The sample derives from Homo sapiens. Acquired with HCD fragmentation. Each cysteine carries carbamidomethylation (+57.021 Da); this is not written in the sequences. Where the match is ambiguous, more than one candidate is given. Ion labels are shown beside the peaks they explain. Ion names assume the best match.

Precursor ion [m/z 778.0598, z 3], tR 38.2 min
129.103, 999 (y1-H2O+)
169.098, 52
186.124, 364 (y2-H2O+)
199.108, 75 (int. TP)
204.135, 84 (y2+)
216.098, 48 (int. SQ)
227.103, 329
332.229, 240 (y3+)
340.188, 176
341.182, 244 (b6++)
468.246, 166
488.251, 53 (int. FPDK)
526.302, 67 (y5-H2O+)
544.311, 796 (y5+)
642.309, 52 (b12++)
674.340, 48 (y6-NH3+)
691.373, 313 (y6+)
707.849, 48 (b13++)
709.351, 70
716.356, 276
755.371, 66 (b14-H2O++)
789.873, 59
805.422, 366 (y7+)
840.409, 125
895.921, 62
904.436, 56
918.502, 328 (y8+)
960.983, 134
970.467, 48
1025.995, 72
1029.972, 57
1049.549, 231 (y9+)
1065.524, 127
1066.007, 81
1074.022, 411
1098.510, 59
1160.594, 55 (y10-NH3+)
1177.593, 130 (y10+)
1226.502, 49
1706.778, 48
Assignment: PKTPQQ[Deamidated]TSASQQMLNFPDKGK (45%); or PKTPQ[Deamidated]QTSASQQMLNFPDKGK (35%); or PKTPQQTSASQ[Deamidated]QMLNFPDKGK (5%)
The site of the modification is ambiguous.
Protein match: SWI/SNF complex subunit SMARCC2 (SMARCC2, Q8TAQ2)